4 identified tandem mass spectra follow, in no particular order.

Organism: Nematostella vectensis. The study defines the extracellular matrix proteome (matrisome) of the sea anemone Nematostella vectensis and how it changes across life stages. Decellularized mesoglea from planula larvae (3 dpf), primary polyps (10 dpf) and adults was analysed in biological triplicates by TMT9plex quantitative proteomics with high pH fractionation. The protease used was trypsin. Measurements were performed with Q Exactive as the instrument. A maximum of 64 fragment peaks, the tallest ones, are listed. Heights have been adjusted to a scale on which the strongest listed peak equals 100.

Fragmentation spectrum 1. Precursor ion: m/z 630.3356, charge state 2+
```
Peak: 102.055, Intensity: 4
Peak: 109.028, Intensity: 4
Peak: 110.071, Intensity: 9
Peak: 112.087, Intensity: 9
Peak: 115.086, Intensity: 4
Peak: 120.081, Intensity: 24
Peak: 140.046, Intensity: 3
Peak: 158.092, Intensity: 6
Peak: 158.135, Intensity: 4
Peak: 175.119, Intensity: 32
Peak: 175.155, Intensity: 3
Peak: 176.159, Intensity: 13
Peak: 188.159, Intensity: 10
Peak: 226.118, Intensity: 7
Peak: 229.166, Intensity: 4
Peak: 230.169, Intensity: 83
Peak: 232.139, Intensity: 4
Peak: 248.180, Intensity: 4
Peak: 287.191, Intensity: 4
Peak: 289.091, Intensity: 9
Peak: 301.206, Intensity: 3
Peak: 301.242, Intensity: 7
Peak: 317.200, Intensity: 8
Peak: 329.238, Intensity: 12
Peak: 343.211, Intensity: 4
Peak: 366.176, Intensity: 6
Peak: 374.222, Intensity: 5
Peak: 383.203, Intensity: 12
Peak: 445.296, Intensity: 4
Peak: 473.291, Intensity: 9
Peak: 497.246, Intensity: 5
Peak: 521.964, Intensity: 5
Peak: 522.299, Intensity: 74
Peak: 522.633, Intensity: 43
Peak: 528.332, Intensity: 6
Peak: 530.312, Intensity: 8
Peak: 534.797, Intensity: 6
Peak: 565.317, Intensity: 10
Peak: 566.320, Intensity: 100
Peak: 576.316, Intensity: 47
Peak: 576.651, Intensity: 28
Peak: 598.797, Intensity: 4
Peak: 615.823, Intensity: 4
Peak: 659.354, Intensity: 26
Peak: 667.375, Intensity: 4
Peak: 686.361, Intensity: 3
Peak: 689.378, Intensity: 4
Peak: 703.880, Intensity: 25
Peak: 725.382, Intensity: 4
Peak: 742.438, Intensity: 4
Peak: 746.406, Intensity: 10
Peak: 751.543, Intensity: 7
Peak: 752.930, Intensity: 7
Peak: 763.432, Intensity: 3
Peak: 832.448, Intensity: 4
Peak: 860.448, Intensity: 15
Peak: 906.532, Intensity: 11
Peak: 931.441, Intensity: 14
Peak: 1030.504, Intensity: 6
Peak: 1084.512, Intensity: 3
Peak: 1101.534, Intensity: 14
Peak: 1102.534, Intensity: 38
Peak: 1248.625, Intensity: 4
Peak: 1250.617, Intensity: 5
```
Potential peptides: {"[+229.1629]-VSC[+57.0215]LGNPQR": "high, 90%"}
Peak identities:
```
Peak: 102.055, Intensity: 4 "unknown"
Peak: 109.028, Intensity: 4 "unknown"
Peak: 110.071, Intensity: 9 "unknown"
Peak: 112.087, Intensity: 9 "imm R-NH3"
Peak: 115.086, Intensity: 4 "unknown"
Peak: 120.081, Intensity: 24 "unknown"
Peak: 140.046, Intensity: 3 "unknown"
Peak: 158.092, Intensity: 6 "y1-NH3"
Peak: 158.135, Intensity: 4 "unknown"
Peak: 175.119, Intensity: 32 "y1"
Peak: 175.155, Intensity: 3 "unknown"
Peak: 176.159, Intensity: 13 "unknown"
Peak: 188.159, Intensity: 10 "unknown"
Peak: 226.118, Intensity: 7 "unknown"
Peak: 229.166, Intensity: 4 "unknown"
Peak: 230.169, Intensity: 83 "intact tag"
Peak: 232.139, Intensity: 4 "unknown"
Peak: 248.180, Intensity: 4 "unknown"
Peak: 287.191, Intensity: 4 "unknown"
Peak: 289.091, Intensity: 9 "unknown"
Peak: 301.206, Intensity: 3 "unknown"
Peak: 301.242, Intensity: 7 "a1"
Peak: 317.200, Intensity: 8 "unknown"
Peak: 329.238, Intensity: 12 "b1"
Peak: 343.211, Intensity: 4 "unknown"
Peak: 366.176, Intensity: 6 "unknown"
Peak: 374.222, Intensity: 5 "unknown"
Peak: 383.203, Intensity: 12 "y3-NH3"
Peak: 445.296, Intensity: 4 "unknown"
Peak: 473.291, Intensity: 9 "unknown"
Peak: 497.246, Intensity: 5 "y4-NH3"
Peak: 521.964, Intensity: 5 "unknown"
Peak: 522.299, Intensity: 74 "unknown"
Peak: 522.633, Intensity: 43 "unknown"
Peak: 528.332, Intensity: 6 "unknown"
Peak: 530.312, Intensity: 8 "unknown"
Peak: 534.797, Intensity: 6 "unknown"
Peak: 565.317, Intensity: 10 "unknown"
Peak: 566.320, Intensity: 100 "unknown"
Peak: 576.316, Intensity: 47 "unknown"
Peak: 576.651, Intensity: 28 "unknown"
Peak: 598.797, Intensity: 4 "unknown"
Peak: 615.823, Intensity: 4 "unknown"
Peak: 659.354, Intensity: 26 "unknown"
Peak: 667.375, Intensity: 4 "unknown"
Peak: 686.361, Intensity: 3 "unknown"
Peak: 689.378, Intensity: 4 "b4"
Peak: 703.880, Intensity: 25 "unknown"
Peak: 725.382, Intensity: 4 "unknown"
Peak: 742.438, Intensity: 4 "unknown"
Peak: 746.406, Intensity: 10 "b5"
Peak: 751.543, Intensity: 7 "unknown"
Peak: 752.930, Intensity: 7 "unknown"
Peak: 763.432, Intensity: 3 "unknown"
Peak: 832.448, Intensity: 4 "a6"
Peak: 860.448, Intensity: 15 "b6"
Peak: 906.532, Intensity: 11 "unknown"
Peak: 931.441, Intensity: 14 "y8"
Peak: 1030.504, Intensity: 6 "unknown"
Peak: 1084.512, Intensity: 3 "unknown"
Peak: 1101.534, Intensity: 14 "unknown"
Peak: 1102.534, Intensity: 38 "unknown"
Peak: 1248.625, Intensity: 4 "unknown"
Peak: 1250.617, Intensity: 5 "unknown"
```

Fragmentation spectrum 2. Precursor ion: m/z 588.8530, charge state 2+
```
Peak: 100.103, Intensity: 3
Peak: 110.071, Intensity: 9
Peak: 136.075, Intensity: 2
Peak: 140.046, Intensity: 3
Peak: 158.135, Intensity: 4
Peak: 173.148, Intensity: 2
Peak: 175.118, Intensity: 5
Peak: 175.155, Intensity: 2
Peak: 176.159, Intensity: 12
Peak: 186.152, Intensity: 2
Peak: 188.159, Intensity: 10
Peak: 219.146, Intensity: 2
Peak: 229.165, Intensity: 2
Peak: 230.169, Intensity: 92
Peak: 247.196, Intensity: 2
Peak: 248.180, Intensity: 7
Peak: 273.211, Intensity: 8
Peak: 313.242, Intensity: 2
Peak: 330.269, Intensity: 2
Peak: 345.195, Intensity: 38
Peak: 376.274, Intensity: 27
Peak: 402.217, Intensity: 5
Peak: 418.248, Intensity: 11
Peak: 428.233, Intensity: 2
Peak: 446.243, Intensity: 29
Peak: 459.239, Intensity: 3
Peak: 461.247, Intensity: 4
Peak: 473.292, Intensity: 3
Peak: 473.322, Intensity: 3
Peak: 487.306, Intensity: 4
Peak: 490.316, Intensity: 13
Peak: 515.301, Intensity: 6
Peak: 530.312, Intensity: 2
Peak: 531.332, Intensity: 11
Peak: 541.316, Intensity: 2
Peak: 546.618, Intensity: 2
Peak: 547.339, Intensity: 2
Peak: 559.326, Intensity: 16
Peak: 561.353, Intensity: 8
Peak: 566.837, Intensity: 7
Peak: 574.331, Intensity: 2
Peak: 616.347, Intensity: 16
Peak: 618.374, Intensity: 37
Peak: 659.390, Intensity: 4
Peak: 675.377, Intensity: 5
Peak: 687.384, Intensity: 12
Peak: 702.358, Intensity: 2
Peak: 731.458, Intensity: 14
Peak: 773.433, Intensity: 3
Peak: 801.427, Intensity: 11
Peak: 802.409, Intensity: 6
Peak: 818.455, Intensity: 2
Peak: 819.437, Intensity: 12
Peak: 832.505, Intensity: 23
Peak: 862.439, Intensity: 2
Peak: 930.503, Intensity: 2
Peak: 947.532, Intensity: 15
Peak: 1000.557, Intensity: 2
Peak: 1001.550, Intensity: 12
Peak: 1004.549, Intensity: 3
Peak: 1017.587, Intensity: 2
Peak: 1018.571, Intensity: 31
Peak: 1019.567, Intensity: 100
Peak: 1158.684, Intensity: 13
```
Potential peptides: {"[+229.1629]-DTIGANK[+229.1629]": "very high, 99%"}
Peak identities:
```
Peak: 100.103, Intensity: 3 "unknown"
Peak: 110.071, Intensity: 9 "unknown"
Peak: 136.075, Intensity: 2 "unknown"
Peak: 140.046, Intensity: 3 "unknown"
Peak: 158.135, Intensity: 4 "unknown"
Peak: 173.148, Intensity: 2 "unknown"
Peak: 175.118, Intensity: 5 "unknown"
Peak: 175.155, Intensity: 2 "unknown"
Peak: 176.159, Intensity: 12 "unknown"
Peak: 186.152, Intensity: 2 "unknown"
Peak: 188.159, Intensity: 10 "unknown"
Peak: 219.146, Intensity: 2 "unknown"
Peak: 229.165, Intensity: 2 "unknown"
Peak: 230.169, Intensity: 92 "intact tag"
Peak: 247.196, Intensity: 2 "unknown"
Peak: 248.180, Intensity: 7 "unknown"
Peak: 273.211, Intensity: 8 "unknown"
Peak: 313.242, Intensity: 2 "unknown"
Peak: 330.269, Intensity: 2 "unknown"
Peak: 345.195, Intensity: 38 "b1"
Peak: 376.274, Intensity: 27 "y1"
Peak: 402.217, Intensity: 5 "unknown"
Peak: 418.248, Intensity: 11 "a2"
Peak: 428.233, Intensity: 2 "b2-H2O"
Peak: 446.243, Intensity: 29 "b2"
Peak: 459.239, Intensity: 3 "unknown"
Peak: 461.247, Intensity: 4 "unknown"
Peak: 473.292, Intensity: 3 "y2-NH3"
Peak: 473.322, Intensity: 3 "unknown"
Peak: 487.306, Intensity: 4 "unknown"
Peak: 490.316, Intensity: 13 "y2"
Peak: 515.301, Intensity: 6 "unknown"
Peak: 530.312, Intensity: 2 "unknown"
Peak: 531.332, Intensity: 11 "a3"
Peak: 541.316, Intensity: 2 "b3-H2O"
Peak: 546.618, Intensity: 2 "unknown"
Peak: 547.339, Intensity: 2 "unknown"
Peak: 559.326, Intensity: 16 "b3"
Peak: 561.353, Intensity: 8 "y3"
Peak: 566.837, Intensity: 7 "unknown"
Peak: 574.331, Intensity: 2 "unknown"
Peak: 616.347, Intensity: 16 "b4"
Peak: 618.374, Intensity: 37 "y4"
Peak: 659.390, Intensity: 4 "a5"
Peak: 675.377, Intensity: 5 "unknown"
Peak: 687.384, Intensity: 12 "b5"
Peak: 702.358, Intensity: 2 "unknown"
Peak: 731.458, Intensity: 14 "y5"
Peak: 773.433, Intensity: 3 "a6"
Peak: 801.427, Intensity: 11 "b6"
Peak: 802.409, Intensity: 6 "unknown"
Peak: 818.455, Intensity: 2 "unknown"
Peak: 819.437, Intensity: 12 "unknown"
Peak: 832.505, Intensity: 23 "y6"
Peak: 862.439, Intensity: 2 "unknown"
Peak: 930.503, Intensity: 2 "unknown"
Peak: 947.532, Intensity: 15 "unknown"
Peak: 1000.557, Intensity: 2 "unknown"
Peak: 1001.550, Intensity: 12 "unknown"
Peak: 1004.549, Intensity: 3 "unknown"
Peak: 1017.587, Intensity: 2 "unknown"
Peak: 1018.571, Intensity: 31 "unknown"
Peak: 1019.567, Intensity: 100 "unknown"
Peak: 1158.684, Intensity: 13 "unknown"
```

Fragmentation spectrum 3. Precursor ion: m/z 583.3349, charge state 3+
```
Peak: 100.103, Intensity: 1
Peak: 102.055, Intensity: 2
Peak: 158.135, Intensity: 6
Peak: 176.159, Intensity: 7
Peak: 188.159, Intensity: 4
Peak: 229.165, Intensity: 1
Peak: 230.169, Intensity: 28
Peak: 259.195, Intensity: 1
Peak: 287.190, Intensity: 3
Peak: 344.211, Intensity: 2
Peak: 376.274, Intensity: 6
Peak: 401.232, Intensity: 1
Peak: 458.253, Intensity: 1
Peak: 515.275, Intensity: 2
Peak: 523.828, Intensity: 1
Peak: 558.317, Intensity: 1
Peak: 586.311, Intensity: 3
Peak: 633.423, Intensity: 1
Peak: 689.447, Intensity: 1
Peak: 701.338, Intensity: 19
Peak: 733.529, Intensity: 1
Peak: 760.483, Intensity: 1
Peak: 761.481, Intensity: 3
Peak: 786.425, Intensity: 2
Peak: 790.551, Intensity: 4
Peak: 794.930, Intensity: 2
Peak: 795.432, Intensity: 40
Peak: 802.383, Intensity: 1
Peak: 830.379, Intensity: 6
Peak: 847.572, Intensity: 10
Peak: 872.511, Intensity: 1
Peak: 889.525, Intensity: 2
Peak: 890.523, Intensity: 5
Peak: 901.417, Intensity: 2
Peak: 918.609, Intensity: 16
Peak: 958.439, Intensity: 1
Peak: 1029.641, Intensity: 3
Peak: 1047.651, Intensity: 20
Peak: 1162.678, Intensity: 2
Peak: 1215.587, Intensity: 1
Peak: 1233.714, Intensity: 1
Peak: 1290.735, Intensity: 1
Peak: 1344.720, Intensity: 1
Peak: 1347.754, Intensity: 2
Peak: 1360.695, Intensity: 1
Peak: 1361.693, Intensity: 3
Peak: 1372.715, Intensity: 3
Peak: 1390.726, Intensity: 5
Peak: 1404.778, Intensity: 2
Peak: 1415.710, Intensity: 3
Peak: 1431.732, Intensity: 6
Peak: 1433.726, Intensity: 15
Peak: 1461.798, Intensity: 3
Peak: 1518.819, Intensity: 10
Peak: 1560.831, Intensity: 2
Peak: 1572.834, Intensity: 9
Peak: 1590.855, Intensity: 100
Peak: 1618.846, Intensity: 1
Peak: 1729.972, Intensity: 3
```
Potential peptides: {"[+229.1629]-GGGGGADEAGGK[+229.1629]K[+229.1629]": "very high, 99%"}
Peak identities:
```
Peak: 100.103, Intensity: 1 "unknown"
Peak: 102.055, Intensity: 2 "imm E"
Peak: 158.135, Intensity: 6 "unknown"
Peak: 176.159, Intensity: 7 "unknown"
Peak: 188.159, Intensity: 4 "unknown"
Peak: 229.165, Intensity: 1 "unknown"
Peak: 230.169, Intensity: 28 "intact tag"
Peak: 259.195, Intensity: 1 "a1"
Peak: 287.190, Intensity: 3 "b1"
Peak: 344.211, Intensity: 2 "b2"
Peak: 376.274, Intensity: 6 "y1"
Peak: 401.232, Intensity: 1 "b3"
Peak: 458.253, Intensity: 1 "b4"
Peak: 515.275, Intensity: 2 "b5"
Peak: 523.828, Intensity: 1 "unknown"
Peak: 558.317, Intensity: 1 "a6"
Peak: 586.311, Intensity: 3 "b6"
Peak: 633.423, Intensity: 1 "unknown"
Peak: 689.447, Intensity: 1 "unknown"
Peak: 701.338, Intensity: 19 "b7"
Peak: 733.529, Intensity: 1 "y2"
Peak: 760.483, Intensity: 1 "unknown"
Peak: 761.481, Intensity: 3 "unknown"
Peak: 786.425, Intensity: 2 "unknown"
Peak: 790.551, Intensity: 4 "y3"
Peak: 794.930, Intensity: 2 "unknown"
Peak: 795.432, Intensity: 40 "unknown"
Peak: 802.383, Intensity: 1 "a8"
Peak: 830.379, Intensity: 6 "b8"
Peak: 847.572, Intensity: 10 "y4"
Peak: 872.511, Intensity: 1 "unknown"
Peak: 889.525, Intensity: 2 "unknown"
Peak: 890.523, Intensity: 5 "unknown"
Peak: 901.417, Intensity: 2 "b9"
Peak: 918.609, Intensity: 16 "y5"
Peak: 958.439, Intensity: 1 "b10"
Peak: 1029.641, Intensity: 3 "y6-H2O"
Peak: 1047.651, Intensity: 20 "y6"
Peak: 1162.678, Intensity: 2 "y7"
Peak: 1215.587, Intensity: 1 "unknown"
Peak: 1233.714, Intensity: 1 "y8"
Peak: 1290.735, Intensity: 1 "y9"
Peak: 1344.720, Intensity: 1 "a12"
Peak: 1347.754, Intensity: 2 "y10"
Peak: 1360.695, Intensity: 1 "unknown"
Peak: 1361.693, Intensity: 3 "unknown"
Peak: 1372.715, Intensity: 3 "b12"
Peak: 1390.726, Intensity: 5 "unknown"
Peak: 1404.778, Intensity: 2 "y11"
Peak: 1415.710, Intensity: 3 "unknown"
Peak: 1431.732, Intensity: 6 "unknown"
Peak: 1433.726, Intensity: 15 "unknown"
Peak: 1461.798, Intensity: 3 "y12"
Peak: 1518.819, Intensity: 10 "unknown"
Peak: 1560.831, Intensity: 2 "unknown"
Peak: 1572.834, Intensity: 9 "unknown"
Peak: 1590.855, Intensity: 100 "unknown"
Peak: 1618.846, Intensity: 1 "unknown"
Peak: 1729.972, Intensity: 3 "unknown"
```

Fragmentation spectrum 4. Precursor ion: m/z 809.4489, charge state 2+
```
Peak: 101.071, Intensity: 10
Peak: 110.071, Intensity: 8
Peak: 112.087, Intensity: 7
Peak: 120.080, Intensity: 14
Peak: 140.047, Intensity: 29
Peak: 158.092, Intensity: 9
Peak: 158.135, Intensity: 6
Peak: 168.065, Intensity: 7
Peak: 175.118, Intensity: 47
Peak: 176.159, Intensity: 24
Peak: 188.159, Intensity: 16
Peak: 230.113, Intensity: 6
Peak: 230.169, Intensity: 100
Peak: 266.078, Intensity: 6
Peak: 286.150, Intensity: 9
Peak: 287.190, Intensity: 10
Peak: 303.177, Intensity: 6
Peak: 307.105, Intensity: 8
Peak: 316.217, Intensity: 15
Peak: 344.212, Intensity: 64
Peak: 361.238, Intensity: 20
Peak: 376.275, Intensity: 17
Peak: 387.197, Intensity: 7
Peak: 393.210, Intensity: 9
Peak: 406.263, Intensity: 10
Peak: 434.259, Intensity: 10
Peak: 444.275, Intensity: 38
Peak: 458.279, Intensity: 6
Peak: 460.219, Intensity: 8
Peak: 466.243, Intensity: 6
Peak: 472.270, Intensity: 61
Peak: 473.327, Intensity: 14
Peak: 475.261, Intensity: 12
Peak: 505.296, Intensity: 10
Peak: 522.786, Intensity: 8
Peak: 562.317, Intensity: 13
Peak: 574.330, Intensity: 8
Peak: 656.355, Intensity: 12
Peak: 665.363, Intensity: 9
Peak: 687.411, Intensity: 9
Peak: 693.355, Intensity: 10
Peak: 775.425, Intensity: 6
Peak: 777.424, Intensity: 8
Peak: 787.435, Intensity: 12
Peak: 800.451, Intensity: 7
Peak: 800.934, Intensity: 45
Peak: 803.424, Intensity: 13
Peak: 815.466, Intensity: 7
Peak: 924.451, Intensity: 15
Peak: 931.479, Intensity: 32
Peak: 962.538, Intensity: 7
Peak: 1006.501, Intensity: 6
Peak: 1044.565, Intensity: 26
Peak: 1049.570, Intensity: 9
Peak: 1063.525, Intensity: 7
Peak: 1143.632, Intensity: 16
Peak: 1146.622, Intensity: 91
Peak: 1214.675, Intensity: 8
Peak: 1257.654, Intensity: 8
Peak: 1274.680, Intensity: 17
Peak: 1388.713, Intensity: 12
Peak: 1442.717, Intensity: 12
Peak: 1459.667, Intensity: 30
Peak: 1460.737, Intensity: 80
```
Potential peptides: {"[+229.1629]-NQPSFQLVATQR": "very high, 99%"}
Peak identities:
```
Peak: 101.071, Intensity: 10 "imm Q"
Peak: 110.071, Intensity: 8 "unknown"
Peak: 112.087, Intensity: 7 "imm R-NH3"
Peak: 120.080, Intensity: 14 "imm F"
Peak: 140.047, Intensity: 29 "unknown"
Peak: 158.092, Intensity: 9 "y1-NH3"
Peak: 158.135, Intensity: 6 "unknown"
Peak: 168.065, Intensity: 7 "unknown"
Peak: 175.118, Intensity: 47 "y1"
Peak: 176.159, Intensity: 24 "unknown"
Peak: 188.159, Intensity: 16 "unknown"
Peak: 230.113, Intensity: 6 "internal TQ"
Peak: 230.169, Intensity: 100 "intact tag"
Peak: 266.078, Intensity: 6 "unknown"
Peak: 286.150, Intensity: 9 "y2-NH3"
Peak: 287.190, Intensity: 10 "unknown"
Peak: 303.177, Intensity: 6 "y2"
Peak: 307.105, Intensity: 8 "unknown"
Peak: 316.217, Intensity: 15 "a1"
Peak: 344.212, Intensity: 64 "b1"
Peak: 361.238, Intensity: 20 "unknown"
Peak: 376.275, Intensity: 17 "unknown"
Peak: 387.197, Intensity: 7 "y3-NH3"
Peak: 393.210, Intensity: 9 "unknown"
Peak: 406.263, Intensity: 10 "unknown"
Peak: 434.259, Intensity: 10 "unknown"
Peak: 444.275, Intensity: 38 "a2"
Peak: 458.279, Intensity: 6 "unknown"
Peak: 460.219, Intensity: 8 "internal QPSF"
Peak: 466.243, Intensity: 6 "unknown"
Peak: 472.270, Intensity: 61 "b2"
Peak: 473.327, Intensity: 14 "unknown"
Peak: 475.261, Intensity: 12 "y4"
Peak: 505.296, Intensity: 10 "unknown"
Peak: 522.786, Intensity: 8 "unknown"
Peak: 562.317, Intensity: 13 "unknown"
Peak: 574.330, Intensity: 8 "y5"
Peak: 656.355, Intensity: 12 "b4"
Peak: 665.363, Intensity: 9 "unknown"
Peak: 687.411, Intensity: 9 "y6"
Peak: 693.355, Intensity: 10 "unknown"
Peak: 775.425, Intensity: 6 "a5"
Peak: 777.424, Intensity: 8 "unknown"
Peak: 787.435, Intensity: 12 "unknown"
Peak: 800.451, Intensity: 7 "unknown"
Peak: 800.934, Intensity: 45 "parent-NH3(2+)"
Peak: 803.424, Intensity: 13 "b5"
Peak: 815.466, Intensity: 7 "y7"
Peak: 924.451, Intensity: 15 "unknown"
Peak: 931.479, Intensity: 32 "b6"
Peak: 962.538, Intensity: 7 "y8"
Peak: 1006.501, Intensity: 6 "unknown"
Peak: 1044.565, Intensity: 26 "b7"
Peak: 1049.570, Intensity: 9 "y9"
Peak: 1063.525, Intensity: 7 "unknown"
Peak: 1143.632, Intensity: 16 "b8"
Peak: 1146.622, Intensity: 91 "y10"
Peak: 1214.675, Intensity: 8 "b9"
Peak: 1257.654, Intensity: 8 "y11-NH3"
Peak: 1274.680, Intensity: 17 "y11"
Peak: 1388.713, Intensity: 12 "unknown"
Peak: 1442.717, Intensity: 12 "unknown"
Peak: 1459.667, Intensity: 30 "unknown"
Peak: 1460.737, Intensity: 80 "unknown"
```